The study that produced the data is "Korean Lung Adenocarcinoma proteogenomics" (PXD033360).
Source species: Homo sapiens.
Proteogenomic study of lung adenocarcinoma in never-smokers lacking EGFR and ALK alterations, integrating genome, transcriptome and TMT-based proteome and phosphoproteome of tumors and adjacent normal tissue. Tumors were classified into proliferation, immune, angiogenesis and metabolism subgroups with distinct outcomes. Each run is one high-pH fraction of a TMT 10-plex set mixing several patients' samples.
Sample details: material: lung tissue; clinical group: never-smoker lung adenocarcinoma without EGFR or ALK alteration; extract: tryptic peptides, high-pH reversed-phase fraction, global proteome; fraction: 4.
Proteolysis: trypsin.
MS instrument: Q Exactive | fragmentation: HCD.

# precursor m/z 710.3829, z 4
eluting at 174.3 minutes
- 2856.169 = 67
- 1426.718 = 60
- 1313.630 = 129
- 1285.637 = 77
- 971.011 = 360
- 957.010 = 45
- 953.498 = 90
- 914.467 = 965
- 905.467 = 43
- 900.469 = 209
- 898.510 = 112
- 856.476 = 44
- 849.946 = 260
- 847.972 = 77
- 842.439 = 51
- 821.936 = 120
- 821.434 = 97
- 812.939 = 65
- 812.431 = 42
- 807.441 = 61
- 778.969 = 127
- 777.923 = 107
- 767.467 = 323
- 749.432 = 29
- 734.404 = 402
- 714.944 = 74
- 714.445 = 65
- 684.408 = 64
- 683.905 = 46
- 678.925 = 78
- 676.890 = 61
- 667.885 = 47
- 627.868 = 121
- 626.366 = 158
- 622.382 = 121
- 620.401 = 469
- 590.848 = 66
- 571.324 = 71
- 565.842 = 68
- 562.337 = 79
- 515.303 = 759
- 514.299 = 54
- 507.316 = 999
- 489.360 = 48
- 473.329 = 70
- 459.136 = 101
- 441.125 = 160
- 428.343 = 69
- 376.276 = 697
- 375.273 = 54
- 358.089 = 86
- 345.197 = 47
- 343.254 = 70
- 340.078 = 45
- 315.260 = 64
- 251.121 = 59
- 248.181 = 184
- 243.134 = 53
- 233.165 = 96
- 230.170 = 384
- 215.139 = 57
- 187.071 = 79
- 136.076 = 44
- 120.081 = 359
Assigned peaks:
376.276	y1 +K(+229.16)
507.316	y2 +M
620.401	y3 +L
767.467	y4 +F
898.510	y5 +M
515.303	b3 +(+229.16)-GLD
562.337	b8++
590.848	b9++ +G
626.366	b10++ +A
676.890	b11++ +T
734.404	b12++ +D
777.923	b13++ +S
821.434	b14++ +S
849.946	b15++ +G
914.467	b16++ +E
971.011	b17++ +L
667.885	b11-H2O++
812.431	b14-H2O++
905.467	b16-H2O++
187.071	GE internal
215.139	EL-CO internal
243.134	EL internal
120.081	imm F
230.170	whole tag
812.939	b14-H2O++ M+1
821.936	b14++ M+1
Likeliest peptide: (+229.16)-GLDPERIIGATDSSGELMFLMK(+229.16)
Match confidence: 99%
Also possible: none close
Mods: a TMT 6/10/11-plex tag on the N-terminus and a TMT 6/10/11-plex tag on K22 | Theoretical neutral mass: 2837.5073 Da | Error: -1.7 ppm | From protein: Chromobox protein homolog 3 (CBX3, Q13185) | Location: 120-141 | Species: Homo sapiens | Order not fixed by the main ion series: G1-D3, P4-I8